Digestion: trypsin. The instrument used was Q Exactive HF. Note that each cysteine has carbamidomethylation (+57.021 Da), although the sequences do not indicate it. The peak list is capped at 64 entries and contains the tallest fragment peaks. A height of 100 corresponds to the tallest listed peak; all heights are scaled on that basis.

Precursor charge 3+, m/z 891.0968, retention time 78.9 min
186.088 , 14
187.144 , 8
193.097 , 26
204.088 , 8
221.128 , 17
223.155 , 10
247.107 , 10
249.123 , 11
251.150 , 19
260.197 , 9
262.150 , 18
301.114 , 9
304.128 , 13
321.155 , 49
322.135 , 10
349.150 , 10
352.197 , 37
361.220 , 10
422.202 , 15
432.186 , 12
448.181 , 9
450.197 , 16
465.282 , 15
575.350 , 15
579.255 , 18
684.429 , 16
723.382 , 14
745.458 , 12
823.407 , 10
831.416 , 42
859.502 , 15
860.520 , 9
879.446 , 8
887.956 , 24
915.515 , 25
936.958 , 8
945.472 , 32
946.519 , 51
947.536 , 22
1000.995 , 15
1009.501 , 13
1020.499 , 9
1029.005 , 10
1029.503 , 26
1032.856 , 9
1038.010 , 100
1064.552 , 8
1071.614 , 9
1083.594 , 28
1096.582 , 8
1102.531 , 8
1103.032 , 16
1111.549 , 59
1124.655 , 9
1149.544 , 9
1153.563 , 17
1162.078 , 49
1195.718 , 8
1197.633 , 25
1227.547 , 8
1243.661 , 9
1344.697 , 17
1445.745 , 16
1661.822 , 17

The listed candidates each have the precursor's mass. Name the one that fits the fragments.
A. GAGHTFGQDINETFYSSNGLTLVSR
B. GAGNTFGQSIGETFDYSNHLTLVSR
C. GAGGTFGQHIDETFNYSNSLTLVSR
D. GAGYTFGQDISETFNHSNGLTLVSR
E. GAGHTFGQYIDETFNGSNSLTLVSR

D, peptide GAGYTFGQDISETFNHSNGLTLVSR. Count the b and y ions that match: 8 for A, 4 for B, 4 for C, 22 for D and 4 for E.

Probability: 99%
Fragment assignments: b3 = 186.09, TF-CO internal = 221.13, TF internal = 249.12, y2 = 262.15, GQD internal = 301.11, a4 = 321.16, b4 = 349.15, y3 = 361.22, a5 = 422.20, b5-H2O = 432.19, FGQD internal = 448.18, b5 = 450.20, y5 = 575.35, b6-H2O = 579.26, y13^2+ = 723.38, y7 = 745.46, y15^2+ = 831.42, y8 = 859.50, y16-NH3^2+ = 879.45, y16^2+ = 887.96, y17-NH3^2+ = 936.96, y17^2+ = 945.47, y9 = 946.52, y18-NH3^2+ = 1001.00, y18^2+ = 1009.50, y19-H2O^2+ = 1029.01, y19-NH3^2+ = 1029.50, y19^2+ = 1038.01, y10 = 1083.59, y20-H2O^2+ = 1102.53, y20-NH3^2+ = 1103.03, y20^2+ = 1111.55, y21-NH3^2+ = 1153.56, y21^2+ = 1162.08, y11 = 1197.63, y12 = 1344.70, y13 = 1445.75, y15 = 1661.82